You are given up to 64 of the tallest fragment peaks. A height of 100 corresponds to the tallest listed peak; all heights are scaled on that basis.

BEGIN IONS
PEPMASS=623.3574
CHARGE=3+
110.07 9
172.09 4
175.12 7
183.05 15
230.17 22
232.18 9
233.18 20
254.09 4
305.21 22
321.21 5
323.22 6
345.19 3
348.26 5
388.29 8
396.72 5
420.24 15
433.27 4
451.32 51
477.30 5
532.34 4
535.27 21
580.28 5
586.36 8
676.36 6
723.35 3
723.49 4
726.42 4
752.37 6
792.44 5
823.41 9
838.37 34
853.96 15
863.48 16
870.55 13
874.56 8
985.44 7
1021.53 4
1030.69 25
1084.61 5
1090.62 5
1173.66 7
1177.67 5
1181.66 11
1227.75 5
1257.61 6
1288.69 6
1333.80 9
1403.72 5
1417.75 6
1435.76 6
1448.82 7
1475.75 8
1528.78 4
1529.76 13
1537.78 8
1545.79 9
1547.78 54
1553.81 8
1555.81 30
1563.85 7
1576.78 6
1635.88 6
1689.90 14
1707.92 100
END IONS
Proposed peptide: [TMTpro]-DDSTDFK[TMTpro]K[TMTpro] - 99%
Modified residues: a TMTpro tag on the N-terminus, a TMTpro tag on K7 and a TMTpro tag on K8
Monoisotopic mass: 1867.0509 Da
Precursor error: -0.3 ppm
Share of listed intensity explained: 26%
Backbone bonds with an ion: 6 of 7
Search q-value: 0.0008
Organism: Mus musculus
Neutral mass: 1867.050 Da
Assignments:
| m/z | ion |
|---|---|
| 305.21 | cleaved tag |
| 420.24 | b1+ |
| 451.32 | y1+ |
| 535.27 | b2+ |
| 723.35 | b4+ |
| 838.37 | b5+ |
| 985.44 | b6+ |
| 1030.69 | y3+ |
| 1333.80 | y6+ |
| 1417.75 | b7+ |
| 1448.82 | y7+ |

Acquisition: The sample is from Mus musculus. Experimental condition: strain: C57BL/6J; genotype: wild type; mixed in run: ages 6, 15, 24 and 30 months. Peptides were generated by digestion with trypsin. The mass spectrometer used for acquisition was Orbitrap Fusion Lumos.